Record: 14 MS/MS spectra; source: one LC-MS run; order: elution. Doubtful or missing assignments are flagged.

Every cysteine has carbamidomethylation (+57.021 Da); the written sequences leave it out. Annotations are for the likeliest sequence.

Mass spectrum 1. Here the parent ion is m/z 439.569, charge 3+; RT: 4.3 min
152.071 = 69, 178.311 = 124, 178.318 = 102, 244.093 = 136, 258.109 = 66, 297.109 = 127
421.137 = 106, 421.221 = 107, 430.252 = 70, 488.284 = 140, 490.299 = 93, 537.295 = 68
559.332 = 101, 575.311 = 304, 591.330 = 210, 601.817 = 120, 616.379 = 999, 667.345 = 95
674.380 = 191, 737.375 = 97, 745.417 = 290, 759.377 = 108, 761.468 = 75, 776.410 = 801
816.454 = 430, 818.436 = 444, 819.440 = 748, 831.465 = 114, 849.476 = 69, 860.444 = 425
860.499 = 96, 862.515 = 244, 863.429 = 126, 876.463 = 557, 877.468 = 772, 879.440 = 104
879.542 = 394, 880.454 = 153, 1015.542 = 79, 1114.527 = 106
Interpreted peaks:
  759.377 z6
  559.332 c4
  537.295 c8++
  601.817 c9++
Possible peptides:
1. REKQRTQEEL	highly likely, 90%

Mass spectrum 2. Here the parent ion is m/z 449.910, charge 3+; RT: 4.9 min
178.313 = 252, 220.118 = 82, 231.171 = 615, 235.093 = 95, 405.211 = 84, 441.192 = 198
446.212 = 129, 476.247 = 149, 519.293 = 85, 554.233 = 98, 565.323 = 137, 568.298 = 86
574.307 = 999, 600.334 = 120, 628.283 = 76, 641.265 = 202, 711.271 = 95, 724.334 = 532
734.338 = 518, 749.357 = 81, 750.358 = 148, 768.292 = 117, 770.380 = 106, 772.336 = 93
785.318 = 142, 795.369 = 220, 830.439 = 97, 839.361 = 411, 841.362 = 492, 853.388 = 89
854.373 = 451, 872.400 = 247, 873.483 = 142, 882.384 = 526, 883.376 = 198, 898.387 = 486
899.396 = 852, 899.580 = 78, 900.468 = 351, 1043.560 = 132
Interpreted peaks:
  519.293 z4
  873.483 z7
  565.323 z10++
  405.211 c4
  476.247 c5
  830.439 c8
  1043.560 c10
  600.334 c11++
Possible peptides:
1. SDKGAKPERGRF	highly likely, 90%

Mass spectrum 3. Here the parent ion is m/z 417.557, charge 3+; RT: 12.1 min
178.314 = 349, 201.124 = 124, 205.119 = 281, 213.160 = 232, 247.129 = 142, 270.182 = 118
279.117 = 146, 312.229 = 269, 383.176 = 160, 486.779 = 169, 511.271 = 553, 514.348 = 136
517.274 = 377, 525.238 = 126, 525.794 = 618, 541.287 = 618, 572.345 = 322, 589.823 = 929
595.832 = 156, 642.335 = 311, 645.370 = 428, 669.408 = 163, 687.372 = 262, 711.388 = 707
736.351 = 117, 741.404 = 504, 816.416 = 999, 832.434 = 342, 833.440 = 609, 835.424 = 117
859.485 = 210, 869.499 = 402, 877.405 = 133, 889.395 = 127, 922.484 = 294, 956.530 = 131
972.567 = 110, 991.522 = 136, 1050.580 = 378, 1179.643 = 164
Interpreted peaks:
  486.779 y9++
  541.287 z5
  642.335 z6
  741.404 z7
  869.499 z8
  956.530 z9
  279.117 b2
  383.176 c3
  511.271 c4
  711.388 c6
  922.484 c8
  1050.580 c9
  525.794 c9++
  589.823 c10++
  201.124 internal VT
Possible peptides:
1. FMSKVTNPKQA	almost certain, 99%

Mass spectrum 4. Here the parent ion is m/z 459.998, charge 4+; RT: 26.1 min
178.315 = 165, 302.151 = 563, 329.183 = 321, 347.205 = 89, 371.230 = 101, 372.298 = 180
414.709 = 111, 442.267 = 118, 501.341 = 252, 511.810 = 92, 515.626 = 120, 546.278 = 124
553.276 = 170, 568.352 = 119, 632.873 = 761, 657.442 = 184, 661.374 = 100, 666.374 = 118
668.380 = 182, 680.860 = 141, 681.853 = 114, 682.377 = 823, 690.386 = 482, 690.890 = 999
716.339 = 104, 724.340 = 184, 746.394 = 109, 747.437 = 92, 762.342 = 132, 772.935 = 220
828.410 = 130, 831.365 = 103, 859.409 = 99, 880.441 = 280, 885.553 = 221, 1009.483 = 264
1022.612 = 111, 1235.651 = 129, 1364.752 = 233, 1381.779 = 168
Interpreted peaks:
  546.278 z12++
  746.394 z16++
  347.205 c4
  747.437 c8
  666.374 c15++
  772.935 c17++
  515.626 c17+++
Possible peptides:
1. GGSKSISISVARGGGRGSGF	about even, 60%
2. other	about even, 40%

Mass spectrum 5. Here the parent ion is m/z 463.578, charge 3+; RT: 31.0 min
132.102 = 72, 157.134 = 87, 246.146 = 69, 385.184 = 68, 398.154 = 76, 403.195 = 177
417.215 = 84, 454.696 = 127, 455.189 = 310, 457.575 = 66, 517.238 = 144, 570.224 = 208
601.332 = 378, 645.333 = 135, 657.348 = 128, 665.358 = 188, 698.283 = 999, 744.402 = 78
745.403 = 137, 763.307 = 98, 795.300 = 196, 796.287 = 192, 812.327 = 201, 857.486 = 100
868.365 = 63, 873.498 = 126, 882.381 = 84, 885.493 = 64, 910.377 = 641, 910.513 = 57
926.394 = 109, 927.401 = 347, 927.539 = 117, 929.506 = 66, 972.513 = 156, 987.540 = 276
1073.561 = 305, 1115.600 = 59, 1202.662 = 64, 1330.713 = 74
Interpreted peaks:
  745.403 z6
  873.498 z7
  987.540 z8
  1115.600 z9
  403.195 c3
  517.238 c4
  645.333 c5
  744.402 c6
  857.486 c7
  972.513 c8
  1073.561 c9
  601.332 c10++
  417.215 y3-NH3
  457.575 precursor-H2O+++
Possible peptides:
1. EQQNKVLDTKW	almost certain, 99%

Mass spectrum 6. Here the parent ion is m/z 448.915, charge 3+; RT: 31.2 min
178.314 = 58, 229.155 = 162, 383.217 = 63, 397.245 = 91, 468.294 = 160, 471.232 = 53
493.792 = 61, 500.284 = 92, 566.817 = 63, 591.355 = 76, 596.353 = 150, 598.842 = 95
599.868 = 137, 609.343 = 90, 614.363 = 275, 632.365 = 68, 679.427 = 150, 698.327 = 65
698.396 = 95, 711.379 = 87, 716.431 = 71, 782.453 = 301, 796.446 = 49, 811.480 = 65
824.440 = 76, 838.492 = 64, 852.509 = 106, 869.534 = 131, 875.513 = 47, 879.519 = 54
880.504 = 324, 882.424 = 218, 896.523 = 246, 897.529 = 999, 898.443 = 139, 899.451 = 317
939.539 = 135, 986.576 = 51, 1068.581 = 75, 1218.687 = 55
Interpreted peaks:
  875.513 z7
  609.343 z10++
  471.232 c4
  698.396 c6
  811.480 c7
  939.539 c8
  1068.581 c9
  598.842 c10++
  1218.687 z10+H
Possible peptides:
1. (pyro)-QGERVKIQEKF	highly likely, 90%

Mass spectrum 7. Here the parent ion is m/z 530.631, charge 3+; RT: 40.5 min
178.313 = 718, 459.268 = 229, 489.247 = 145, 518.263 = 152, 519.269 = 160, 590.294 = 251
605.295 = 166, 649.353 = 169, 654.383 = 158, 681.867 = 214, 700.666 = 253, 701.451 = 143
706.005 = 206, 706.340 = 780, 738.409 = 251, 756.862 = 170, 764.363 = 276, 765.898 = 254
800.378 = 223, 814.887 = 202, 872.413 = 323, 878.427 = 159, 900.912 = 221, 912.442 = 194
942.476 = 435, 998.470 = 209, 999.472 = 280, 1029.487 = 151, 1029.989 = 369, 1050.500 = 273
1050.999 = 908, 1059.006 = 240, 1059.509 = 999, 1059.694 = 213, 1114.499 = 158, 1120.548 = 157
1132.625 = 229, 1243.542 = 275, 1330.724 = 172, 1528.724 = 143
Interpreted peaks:
  1132.625 z10
  1330.724 z12
  459.268 c4
  681.867 c12++
  738.409 c13++
  654.383 z6+H
Possible peptides:
1. SRTPEPRPSLSHLL	highly likely, 90%

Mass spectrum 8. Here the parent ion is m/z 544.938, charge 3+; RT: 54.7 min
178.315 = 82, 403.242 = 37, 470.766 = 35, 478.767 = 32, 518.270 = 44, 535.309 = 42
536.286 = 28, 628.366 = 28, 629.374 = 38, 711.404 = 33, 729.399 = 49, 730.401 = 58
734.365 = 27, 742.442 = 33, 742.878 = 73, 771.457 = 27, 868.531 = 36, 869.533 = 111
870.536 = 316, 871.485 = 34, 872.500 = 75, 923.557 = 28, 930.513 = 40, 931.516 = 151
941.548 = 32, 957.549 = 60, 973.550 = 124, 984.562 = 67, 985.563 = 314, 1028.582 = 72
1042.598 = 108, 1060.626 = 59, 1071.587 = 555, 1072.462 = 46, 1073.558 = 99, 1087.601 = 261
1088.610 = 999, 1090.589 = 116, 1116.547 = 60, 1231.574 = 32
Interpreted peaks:
  1116.547 z9
  1231.574 z10
  734.365 b12++
  403.242 c3
  518.270 c4
  742.878 c12++
Possible peptides:
1. TRQDRDLEEPINF	highly likely, 90%

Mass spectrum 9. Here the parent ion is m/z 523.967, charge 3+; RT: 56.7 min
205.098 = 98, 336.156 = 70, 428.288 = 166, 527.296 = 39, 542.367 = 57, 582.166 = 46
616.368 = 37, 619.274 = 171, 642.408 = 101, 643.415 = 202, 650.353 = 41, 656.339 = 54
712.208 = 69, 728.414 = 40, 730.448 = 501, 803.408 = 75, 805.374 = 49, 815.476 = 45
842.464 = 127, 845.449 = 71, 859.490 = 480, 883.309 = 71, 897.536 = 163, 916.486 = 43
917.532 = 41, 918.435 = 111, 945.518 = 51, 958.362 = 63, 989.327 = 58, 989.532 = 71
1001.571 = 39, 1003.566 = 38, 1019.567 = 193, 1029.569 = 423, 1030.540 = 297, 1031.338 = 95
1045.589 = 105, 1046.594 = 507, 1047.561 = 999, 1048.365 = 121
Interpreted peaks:
  616.368 c5
  917.532 c8
  728.414 c13++
  815.476 c7-H
Possible peptides:
1. KELLDTVTAPQKNL	about even, 60%
2. other	about even, 40%

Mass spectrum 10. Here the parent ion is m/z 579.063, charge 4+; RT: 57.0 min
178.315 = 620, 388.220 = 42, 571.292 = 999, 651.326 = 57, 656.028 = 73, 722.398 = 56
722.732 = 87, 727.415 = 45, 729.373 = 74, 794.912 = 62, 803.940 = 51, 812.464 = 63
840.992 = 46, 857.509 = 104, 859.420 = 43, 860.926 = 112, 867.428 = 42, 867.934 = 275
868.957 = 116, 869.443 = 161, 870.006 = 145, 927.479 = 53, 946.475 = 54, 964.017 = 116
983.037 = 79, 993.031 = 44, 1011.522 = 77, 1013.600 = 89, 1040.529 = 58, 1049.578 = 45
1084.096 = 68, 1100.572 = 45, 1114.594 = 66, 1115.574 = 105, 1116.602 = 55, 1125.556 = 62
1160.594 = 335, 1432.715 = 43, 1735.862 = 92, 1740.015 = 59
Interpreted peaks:
  651.326 z11++
  729.373 z13++
  964.017 z17++
  388.220 c4
  857.509 c8
  1013.600 c10
  803.940 c15++
  983.037 c18++
  722.398 c20+++
  722.732 c20+++ iso1
Possible peptides:
1. AELGEVIKGVKPAHCEKTTVF	highly likely, 90%

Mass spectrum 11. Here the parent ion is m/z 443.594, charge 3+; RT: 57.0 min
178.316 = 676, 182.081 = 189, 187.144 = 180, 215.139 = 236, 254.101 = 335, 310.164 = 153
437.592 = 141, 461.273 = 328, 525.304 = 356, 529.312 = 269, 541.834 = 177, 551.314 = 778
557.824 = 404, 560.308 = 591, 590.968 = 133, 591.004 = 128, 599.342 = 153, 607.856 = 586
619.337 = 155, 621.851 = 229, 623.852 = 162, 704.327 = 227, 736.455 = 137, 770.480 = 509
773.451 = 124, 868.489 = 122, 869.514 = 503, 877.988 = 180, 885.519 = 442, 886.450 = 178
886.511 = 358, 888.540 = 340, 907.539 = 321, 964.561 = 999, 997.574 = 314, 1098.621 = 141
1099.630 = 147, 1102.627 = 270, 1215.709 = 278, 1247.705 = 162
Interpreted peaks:
  557.824 y10++
  560.308 z5
  869.514 z8
  997.574 z9
  1098.621 z10
  215.139 b2
  599.342 b11++
  461.273 c4
  770.480 c7
  907.539 c8
  964.561 c9
  551.314 c10++
  607.856 c11++
  1099.630 z10+H
  525.304 b5-H2O
  187.144 a2
  437.592 precursor-H2O+++
Possible peptides:
1. TITQVPIHGHLL	almost certain, 99%

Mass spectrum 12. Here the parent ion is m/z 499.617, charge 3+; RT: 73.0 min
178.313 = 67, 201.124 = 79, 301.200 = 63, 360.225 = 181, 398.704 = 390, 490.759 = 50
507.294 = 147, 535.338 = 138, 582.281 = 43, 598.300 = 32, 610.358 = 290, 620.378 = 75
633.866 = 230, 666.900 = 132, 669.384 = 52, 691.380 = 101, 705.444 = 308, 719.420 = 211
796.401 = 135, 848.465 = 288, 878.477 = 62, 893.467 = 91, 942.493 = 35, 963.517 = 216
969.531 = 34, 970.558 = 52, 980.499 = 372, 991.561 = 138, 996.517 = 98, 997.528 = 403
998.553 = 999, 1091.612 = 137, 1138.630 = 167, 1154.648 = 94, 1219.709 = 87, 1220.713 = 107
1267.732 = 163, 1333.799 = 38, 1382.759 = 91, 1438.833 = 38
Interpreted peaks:
  1154.648 y9
  535.338 z4
  878.477 z7
  991.561 z8
  1138.630 z9
  633.866 z10++
  691.380 z11++
  360.225 c3
  507.294 c4
  620.378 c5
  963.517 c8
  1091.612 c9
  1219.709 c10
  610.358 c10++
  666.900 c11++
  1267.732 z10+H
  1382.759 z11+H
  1220.713 c10 iso1
Possible peptides:
1. VDKFLEDVKKLY	almost certain, 99%

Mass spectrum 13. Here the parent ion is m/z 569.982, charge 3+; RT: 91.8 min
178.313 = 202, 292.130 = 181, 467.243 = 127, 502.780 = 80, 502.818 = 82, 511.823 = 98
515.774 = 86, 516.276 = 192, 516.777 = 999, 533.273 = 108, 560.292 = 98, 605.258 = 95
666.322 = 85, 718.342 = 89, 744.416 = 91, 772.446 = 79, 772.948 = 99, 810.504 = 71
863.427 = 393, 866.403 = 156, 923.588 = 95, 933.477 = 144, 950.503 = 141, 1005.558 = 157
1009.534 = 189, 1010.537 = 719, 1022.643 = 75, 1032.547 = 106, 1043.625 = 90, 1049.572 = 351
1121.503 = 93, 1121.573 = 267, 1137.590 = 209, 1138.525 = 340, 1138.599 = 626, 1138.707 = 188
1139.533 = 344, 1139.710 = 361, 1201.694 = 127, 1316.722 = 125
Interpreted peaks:
  666.322 z6
  866.403 z8
  744.416 z14++
  1043.625 c10
  1201.694 c12
  1316.722 c13
  772.446 c15++
  772.948 c15++ iso1
Possible peptides:
1. GFLGPIIKAETGDKVY	highly likely, 90%

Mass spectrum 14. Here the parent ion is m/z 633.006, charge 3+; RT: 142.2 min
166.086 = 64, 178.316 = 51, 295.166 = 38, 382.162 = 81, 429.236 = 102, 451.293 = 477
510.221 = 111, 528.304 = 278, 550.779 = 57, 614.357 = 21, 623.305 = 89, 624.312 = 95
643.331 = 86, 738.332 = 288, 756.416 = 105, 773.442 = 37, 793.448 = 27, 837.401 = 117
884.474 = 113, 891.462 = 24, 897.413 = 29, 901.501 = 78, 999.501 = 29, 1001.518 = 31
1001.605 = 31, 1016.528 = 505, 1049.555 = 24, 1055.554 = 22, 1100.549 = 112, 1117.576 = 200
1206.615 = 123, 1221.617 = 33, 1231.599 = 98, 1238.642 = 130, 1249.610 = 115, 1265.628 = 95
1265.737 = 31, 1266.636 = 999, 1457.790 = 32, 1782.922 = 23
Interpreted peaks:
  897.413 z7
  891.462 z15++
  1001.605 c9
  1457.790 c13
  793.448 c14++
  1782.922 z15+H
Possible peptides:
1. VLPSFEVIVEPTEKFY	highly likely, 90%

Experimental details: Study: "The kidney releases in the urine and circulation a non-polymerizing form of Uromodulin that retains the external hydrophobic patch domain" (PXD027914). Sampled organism(s): Homo sapiens. Sample details: method: Orbitrap Fusion Lumos, chymotrypsin digest, EThcD. enzyme=chymotrypsin. Frag. method: EThcD.